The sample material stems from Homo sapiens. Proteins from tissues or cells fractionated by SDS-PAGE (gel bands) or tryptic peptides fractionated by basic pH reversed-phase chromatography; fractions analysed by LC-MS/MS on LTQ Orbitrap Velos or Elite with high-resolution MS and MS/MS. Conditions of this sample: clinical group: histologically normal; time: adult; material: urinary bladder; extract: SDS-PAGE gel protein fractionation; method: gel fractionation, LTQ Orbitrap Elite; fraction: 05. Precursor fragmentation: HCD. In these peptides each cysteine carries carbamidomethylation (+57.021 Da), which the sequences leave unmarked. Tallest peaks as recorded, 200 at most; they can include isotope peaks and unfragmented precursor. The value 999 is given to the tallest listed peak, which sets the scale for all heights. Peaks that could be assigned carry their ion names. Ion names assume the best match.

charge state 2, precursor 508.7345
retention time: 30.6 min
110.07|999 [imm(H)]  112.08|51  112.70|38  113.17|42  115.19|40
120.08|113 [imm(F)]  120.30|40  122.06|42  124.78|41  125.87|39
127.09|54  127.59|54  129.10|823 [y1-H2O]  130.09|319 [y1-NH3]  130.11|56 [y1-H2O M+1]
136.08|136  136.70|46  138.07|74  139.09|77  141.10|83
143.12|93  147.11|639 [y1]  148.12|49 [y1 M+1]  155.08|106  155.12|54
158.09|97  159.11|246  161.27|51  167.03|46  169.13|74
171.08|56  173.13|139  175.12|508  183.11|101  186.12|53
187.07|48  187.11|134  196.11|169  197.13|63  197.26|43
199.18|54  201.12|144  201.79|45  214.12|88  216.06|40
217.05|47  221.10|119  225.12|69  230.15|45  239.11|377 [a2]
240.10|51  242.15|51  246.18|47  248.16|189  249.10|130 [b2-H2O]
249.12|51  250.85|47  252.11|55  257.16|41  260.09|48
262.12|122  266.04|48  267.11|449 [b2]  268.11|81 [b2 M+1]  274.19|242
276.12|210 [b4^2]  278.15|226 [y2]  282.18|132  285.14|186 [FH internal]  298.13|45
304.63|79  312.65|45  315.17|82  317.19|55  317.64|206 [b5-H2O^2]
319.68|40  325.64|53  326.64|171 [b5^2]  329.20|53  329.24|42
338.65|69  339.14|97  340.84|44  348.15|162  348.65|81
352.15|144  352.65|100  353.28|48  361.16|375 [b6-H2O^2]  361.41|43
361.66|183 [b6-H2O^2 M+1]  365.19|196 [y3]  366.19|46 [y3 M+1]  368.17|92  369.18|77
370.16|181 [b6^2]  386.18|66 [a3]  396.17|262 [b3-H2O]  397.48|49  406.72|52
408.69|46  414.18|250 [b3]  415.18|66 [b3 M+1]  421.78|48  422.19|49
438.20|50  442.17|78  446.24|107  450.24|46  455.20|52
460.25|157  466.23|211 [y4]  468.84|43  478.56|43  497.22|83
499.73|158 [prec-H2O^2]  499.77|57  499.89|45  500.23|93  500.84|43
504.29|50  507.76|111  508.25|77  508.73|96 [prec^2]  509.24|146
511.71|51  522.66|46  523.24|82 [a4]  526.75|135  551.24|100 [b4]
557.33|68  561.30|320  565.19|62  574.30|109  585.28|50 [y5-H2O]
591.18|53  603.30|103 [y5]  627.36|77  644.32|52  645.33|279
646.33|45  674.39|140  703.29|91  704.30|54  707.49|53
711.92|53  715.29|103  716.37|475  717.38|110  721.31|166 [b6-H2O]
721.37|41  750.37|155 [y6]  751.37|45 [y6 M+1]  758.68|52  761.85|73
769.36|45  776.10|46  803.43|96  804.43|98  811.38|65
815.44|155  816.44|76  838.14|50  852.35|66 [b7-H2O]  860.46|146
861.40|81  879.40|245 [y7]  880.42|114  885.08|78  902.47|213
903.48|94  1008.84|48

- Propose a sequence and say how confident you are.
  HEFHTSMK
Probability: 99%

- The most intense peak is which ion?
  At m/z 110.07 the ion is imm(H), which denotes the immonium ion of histidine.

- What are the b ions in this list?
  b2, b3, b4, b5 and b6.

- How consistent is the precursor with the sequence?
  We calculate m/z 508.7346, so the error is -0.1 ppm.